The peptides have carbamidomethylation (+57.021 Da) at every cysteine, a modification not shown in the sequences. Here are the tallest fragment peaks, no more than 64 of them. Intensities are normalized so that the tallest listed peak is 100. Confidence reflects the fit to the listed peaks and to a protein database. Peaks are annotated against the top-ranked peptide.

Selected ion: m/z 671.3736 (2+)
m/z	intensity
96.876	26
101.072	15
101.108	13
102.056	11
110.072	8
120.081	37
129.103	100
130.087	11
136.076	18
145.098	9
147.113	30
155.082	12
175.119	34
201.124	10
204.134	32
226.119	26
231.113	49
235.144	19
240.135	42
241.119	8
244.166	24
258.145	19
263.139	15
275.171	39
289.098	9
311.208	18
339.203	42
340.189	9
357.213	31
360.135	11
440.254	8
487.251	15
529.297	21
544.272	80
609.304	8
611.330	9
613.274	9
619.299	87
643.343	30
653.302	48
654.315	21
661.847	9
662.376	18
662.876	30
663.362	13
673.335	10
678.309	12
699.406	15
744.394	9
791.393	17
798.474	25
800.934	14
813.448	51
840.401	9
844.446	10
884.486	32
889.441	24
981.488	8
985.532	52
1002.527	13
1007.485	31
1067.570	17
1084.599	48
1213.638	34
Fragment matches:
mz,ion
147.113,y1 +K
204.134,y2 +G
275.171,y3 +A
487.251,y5 +PD
544.272,y6 +G
643.343,y7 +V
813.448,y9 +GL
884.486,y10 +A
985.532,y11 +T
1084.599,y12 +V
1213.638,y13 +E
258.145,b2 +KE
357.213,b3 +V
529.297,b5 +TA
699.406,b7 +GL
798.474,b8 +V
1067.570,b11 +GPD
129.103,y1-H2O
130.087,y1-NH3
240.135,b2-H2O
241.119,b2-NH3
339.203,b3-H2O
340.189,b3-NH3
440.254,b4-H2O
101.108,a1
155.082,internal GP
201.124,internal VT
102.056,imm E
Top hit: KEVTAGLVGPDAGK
Confidence: secure
PTMs: none
Theoretical neutral mass: 1340.7300 Da
Precursor mass error: +2.0 ppm
Intensity explained: 53%
Bond coverage: 11 of 13
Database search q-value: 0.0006
Neutral mass: 1340.733 Da

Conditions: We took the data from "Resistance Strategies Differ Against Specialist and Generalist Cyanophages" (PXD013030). Experimental condition: organism: Synechococcus; treatment: cyanophage infection. Proteolytic enzyme: trypsin. Fragmentation: HCD; instrument: Q Exactive.